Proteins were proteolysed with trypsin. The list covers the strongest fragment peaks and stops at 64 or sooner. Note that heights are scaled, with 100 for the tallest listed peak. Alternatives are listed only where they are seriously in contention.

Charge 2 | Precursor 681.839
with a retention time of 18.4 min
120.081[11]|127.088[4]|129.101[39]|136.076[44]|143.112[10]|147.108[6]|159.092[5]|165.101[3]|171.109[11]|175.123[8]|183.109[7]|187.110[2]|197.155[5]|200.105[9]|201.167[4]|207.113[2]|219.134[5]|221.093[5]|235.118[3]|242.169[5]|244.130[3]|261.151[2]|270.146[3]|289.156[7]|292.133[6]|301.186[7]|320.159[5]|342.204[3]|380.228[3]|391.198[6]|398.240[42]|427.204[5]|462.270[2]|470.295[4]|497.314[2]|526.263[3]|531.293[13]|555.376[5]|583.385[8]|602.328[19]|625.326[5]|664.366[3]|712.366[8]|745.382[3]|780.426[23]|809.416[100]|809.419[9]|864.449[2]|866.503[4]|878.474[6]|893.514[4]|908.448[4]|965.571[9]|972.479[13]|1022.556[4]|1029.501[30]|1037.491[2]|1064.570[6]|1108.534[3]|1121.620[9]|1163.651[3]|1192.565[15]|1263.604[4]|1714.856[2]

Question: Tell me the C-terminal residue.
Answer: Arginine, symbol R.

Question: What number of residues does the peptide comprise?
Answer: 12 residues in total.

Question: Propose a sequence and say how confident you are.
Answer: {"VAYGYPSYSTVR": "confident"}

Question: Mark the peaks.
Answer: 136.076 = Imm-Y | 391.198 = b4 | 462.270 = y4 | 625.326 = y5 | 712.366 = y6 | 809.416 = y7 | 972.479 = y8 | 1029.501 = y9 | 1192.565 = y10 | 1263.604 = y11

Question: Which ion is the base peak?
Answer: Assignment for m/z 809.416: y7, i.e. the last 7 residues (PSYSTVR), charge 1+.

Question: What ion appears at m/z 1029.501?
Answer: The peak at m/z 1029.501 is assigned to y9, which represents the last 9 residues (GYPSYSTVR), charge 1+.

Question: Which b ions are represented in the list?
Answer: b4.

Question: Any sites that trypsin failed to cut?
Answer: No missed cleavages.